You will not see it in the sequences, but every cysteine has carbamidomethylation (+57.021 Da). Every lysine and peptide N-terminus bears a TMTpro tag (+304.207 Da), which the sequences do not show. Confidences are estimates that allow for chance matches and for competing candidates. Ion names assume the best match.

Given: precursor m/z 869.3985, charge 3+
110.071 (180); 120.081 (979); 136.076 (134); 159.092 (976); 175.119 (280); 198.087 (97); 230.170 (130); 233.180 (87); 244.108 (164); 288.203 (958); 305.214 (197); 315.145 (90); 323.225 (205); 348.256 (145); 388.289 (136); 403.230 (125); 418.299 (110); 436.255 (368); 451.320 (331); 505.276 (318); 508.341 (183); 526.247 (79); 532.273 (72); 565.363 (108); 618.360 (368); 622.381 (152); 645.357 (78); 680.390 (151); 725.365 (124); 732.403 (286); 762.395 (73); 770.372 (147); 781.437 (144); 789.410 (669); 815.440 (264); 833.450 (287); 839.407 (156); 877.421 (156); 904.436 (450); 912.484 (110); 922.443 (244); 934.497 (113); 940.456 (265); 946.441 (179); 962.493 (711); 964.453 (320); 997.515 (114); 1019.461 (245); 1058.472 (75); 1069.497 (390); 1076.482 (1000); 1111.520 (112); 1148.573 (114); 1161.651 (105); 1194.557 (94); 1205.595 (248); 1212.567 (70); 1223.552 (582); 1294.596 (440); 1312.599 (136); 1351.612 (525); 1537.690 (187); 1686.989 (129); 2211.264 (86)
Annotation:
mz,ion
175.119,y1 +R
288.203,y2 +I
403.230,y3 +D
532.273,y4 +E
645.357,y5 +L
789.410,y7 +GS
904.436,y8 +D
1019.461,y9 +D
1076.482,y10 +G
1223.552,y11 +F
1294.596,y12 +A
1351.612,y13 +G
1537.690,y14 +W
725.365,b3 +M(ox)CI
839.407,b4 +N
940.456,b5 +T
1069.497,b6 +E
1312.599,b8 +WG
1058.472,y10-H2O
922.443,b5-H2O
244.108,internal WG
315.145,internal WGA
120.081,imm. F
159.092,imm. W
305.214,cleaved tag
Peptide: M(ox)CINTEWGAFGDDGSLEDIR
Assignment confidence: 99%
Alternatives: nothing close
Molecular formula: C104[13C]7H169N27[15N]2O39S2
Error: -0.5 ppm
Explained intensity: 57%
Bond coverage: 16 of 19
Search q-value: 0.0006
Species: Rattus norvegicus
Stretches of unproven order: M1-I3, G14-S15

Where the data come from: This one is from Rattus norvegicus. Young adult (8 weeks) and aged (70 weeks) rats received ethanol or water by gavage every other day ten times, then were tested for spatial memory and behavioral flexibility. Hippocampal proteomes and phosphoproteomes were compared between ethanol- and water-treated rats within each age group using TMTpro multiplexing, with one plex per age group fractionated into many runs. Peptides were generated by digestion with trypsin. Run on Q Exactive HF.